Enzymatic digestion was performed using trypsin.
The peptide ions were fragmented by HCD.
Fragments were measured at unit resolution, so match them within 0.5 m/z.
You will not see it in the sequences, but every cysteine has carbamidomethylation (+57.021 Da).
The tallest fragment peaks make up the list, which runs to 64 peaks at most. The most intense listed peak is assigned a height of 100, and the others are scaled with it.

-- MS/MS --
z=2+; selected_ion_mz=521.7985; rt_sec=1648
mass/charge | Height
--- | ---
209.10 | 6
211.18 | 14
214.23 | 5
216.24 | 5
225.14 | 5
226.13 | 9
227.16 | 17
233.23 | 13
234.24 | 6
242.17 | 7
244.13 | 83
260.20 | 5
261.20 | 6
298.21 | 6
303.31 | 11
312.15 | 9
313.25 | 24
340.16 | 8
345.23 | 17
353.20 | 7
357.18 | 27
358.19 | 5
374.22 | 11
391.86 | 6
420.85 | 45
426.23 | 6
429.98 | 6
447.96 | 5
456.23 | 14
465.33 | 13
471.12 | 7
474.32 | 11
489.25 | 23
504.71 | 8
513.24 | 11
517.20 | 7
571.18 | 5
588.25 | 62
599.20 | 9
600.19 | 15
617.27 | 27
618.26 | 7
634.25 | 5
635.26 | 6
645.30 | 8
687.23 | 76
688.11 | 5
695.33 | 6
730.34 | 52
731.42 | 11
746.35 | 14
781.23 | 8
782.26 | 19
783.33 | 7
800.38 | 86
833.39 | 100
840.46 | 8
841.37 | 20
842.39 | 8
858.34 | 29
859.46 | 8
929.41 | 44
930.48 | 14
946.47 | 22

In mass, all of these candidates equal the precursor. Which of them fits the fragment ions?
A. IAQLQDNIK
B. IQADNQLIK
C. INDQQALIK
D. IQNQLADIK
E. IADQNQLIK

Pick A, IAQLQDNIK.

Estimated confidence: almost certain, 99%
Fragment assignments:
- 730.34: y6
- 420.85: y7-H2O++
- 929.41: y8
- 858.34: y7
- 357.18: y3-NH3
- 617.27: y5
- 313.25: b3
- 489.25: y4
- 841.37: y7-NH3
- 930.48: y8 isotope
- 465.33: y8++
- 731.42: y6 isotope
- 374.22: y3
- 859.46: y7 isotope
- 842.39: y7-NH3 isotope
- 783.33: b7
- 618.26: y5 isotope
- 242.17: y2-H2O
- 471.12: y4-H2O
- 426.23: b4
- 358.19: y3-NH3 isotope
- 260.20: y2